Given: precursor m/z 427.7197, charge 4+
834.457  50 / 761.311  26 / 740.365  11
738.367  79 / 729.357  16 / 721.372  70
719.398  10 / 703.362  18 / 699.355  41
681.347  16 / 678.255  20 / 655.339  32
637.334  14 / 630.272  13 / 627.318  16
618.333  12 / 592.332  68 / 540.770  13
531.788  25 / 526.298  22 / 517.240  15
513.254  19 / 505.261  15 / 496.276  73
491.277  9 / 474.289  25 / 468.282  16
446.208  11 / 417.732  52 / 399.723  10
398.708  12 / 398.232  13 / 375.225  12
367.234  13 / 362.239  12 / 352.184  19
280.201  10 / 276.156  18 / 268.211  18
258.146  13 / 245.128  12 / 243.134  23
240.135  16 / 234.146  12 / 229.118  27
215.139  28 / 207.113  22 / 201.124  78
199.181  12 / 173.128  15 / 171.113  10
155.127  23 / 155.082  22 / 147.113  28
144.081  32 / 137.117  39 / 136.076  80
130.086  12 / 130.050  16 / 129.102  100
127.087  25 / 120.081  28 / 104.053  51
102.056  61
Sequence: MKGEAEDILETEKSK (confident, 99%)
Mods: none; Calculated monoisotopic mass: 1706.8397 Da; Precursor mass error: +5.9 ppm; Share of listed intensity explained: 38%; Bonds covered: 11 of 14; Precursor neutral mass: 1706.850 Da; Stretches of unproven order: M1-E4
Interpreted peaks: y(1) at 147.113, y(2) at 234.146, y(3) at 362.239, y(4) at 491.277, y(5) at 592.332, y(6) at 721.372, y(7) at 834.457, y(7)^2+ at 417.732, y(9)^2+ at 531.788, b(4) at 446.208, b(5) at 517.240, b(7) at 761.311, y(1)-H2O at 129.102, y(1)-NH3 at 130.086, y(6)-H2O at 703.362, y(6)-H2O^2+ at 352.184, b(13)-NH3^2+ at 729.357, imm(E) at 102.056, imm(M) at 104.053

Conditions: Taxonomy: Homo sapiens. The sample: material: prostate tissue, FFPE radical prostatectomy; extract: whole cell protein extract, FASP digest; method: super-SILAC spike-in, SAX fractionation, Q Exactive. Protease used: trypsin. Fragmentation was done with HCD.